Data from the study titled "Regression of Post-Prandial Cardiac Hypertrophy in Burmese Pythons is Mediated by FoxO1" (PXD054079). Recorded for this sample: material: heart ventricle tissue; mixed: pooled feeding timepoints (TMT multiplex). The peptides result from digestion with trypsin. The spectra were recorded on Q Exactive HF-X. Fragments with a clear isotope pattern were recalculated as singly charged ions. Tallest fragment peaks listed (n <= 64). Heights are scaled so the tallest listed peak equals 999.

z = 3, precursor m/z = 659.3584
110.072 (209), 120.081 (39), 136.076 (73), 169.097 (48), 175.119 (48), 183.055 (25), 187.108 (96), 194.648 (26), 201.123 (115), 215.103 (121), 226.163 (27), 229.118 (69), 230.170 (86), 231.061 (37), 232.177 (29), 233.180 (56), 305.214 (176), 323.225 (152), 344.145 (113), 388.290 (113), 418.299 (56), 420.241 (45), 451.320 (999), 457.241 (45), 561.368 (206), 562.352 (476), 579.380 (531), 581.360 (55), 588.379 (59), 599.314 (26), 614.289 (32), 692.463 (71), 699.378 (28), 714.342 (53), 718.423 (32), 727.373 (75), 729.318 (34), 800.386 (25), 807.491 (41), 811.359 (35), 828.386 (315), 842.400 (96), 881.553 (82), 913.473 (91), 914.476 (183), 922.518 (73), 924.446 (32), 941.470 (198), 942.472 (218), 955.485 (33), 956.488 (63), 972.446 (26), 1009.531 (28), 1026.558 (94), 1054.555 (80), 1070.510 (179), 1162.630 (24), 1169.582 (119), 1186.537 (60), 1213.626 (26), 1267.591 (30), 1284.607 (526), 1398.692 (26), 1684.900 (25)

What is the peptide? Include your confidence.
VDVERDNLLDDLQK(+304.21)
How sure: secure, 99%

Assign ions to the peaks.
m/z 451.320: y1+
m/z 226.163: y1++
m/z 579.380: y2+
m/z 692.463: y3+
m/z 807.491: y4+
m/z 922.518: y5+
m/z 215.103: b2+
m/z 599.314: b5+
m/z 714.342: b6+
m/z 828.386: b7+
m/z 941.470: b8+
m/z 1054.555: b9+
m/z 1169.582: b10+
m/z 1284.607: b11+
m/z 561.368: y2-H2O+
m/z 562.352: y2-NH3+
m/z 811.359: b7-NH3+
m/z 924.446: b8-NH3+
m/z 1267.591: b11-NH3+
m/z 187.108: a2+
m/z 800.386: a7+
m/z 913.473: a8+
m/z 1026.558: a9+
m/z 201.123: VE-CO internal
m/z 229.118: VE internal
m/z 231.061: DD internal
m/z 344.145: DVE internal
m/z 305.214: whole tag
m/z 942.472: b8+ 13C

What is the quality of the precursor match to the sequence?
A theoretical m/z of 659.3588 puts the error at -0.7 ppm.

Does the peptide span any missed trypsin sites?
Total missed: 1 (after R5).

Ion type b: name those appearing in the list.
b2, b5, b6, b7, b8, b9, b10 and b11.